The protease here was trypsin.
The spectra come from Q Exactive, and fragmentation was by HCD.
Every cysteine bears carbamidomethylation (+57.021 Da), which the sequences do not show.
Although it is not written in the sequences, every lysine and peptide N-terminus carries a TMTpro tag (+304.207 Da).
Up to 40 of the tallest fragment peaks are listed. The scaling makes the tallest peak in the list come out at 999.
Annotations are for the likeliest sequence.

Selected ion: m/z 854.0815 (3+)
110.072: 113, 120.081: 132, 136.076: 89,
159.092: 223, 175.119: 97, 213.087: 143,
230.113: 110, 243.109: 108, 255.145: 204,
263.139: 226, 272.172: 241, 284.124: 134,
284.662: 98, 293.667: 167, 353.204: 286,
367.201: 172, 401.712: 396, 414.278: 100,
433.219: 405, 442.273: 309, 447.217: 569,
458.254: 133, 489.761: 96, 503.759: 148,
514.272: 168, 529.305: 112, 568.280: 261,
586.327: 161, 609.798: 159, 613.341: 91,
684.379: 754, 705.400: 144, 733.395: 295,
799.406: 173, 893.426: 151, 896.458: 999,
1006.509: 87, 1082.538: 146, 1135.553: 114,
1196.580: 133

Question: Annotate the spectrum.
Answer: y8 at 896.458; y6 at 684.379; b5++ at 447.217; b1 at 442.273; b4 at 733.395; b7++ at 568.280; y2 at 272.172; immonium W at 159.092; y2-NH3 at 255.145; y7 at 799.406; b4++ at 367.201; y4 at 514.272; b3++ at 293.667; b3 at 586.327; b8-H2O++ at 609.798; b5 at 893.426; b6++ at 503.759; y9 at 1082.538; a4 at 705.400; PD internal at 213.087; PDA internal at 284.124; y10 at 1196.580; immonium F at 120.081; b7 at 1135.553; immonium H at 110.072; b2 at 529.305; TQ internal at 230.113; QN internal at 243.109; a1 at 414.278; b3-H2O++ at 284.662; y1 at 175.119; y5 at 613.341; b6 at 1006.509

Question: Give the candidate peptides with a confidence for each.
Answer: HSGFCLETQNWPDAVNQPR
Reliability: confident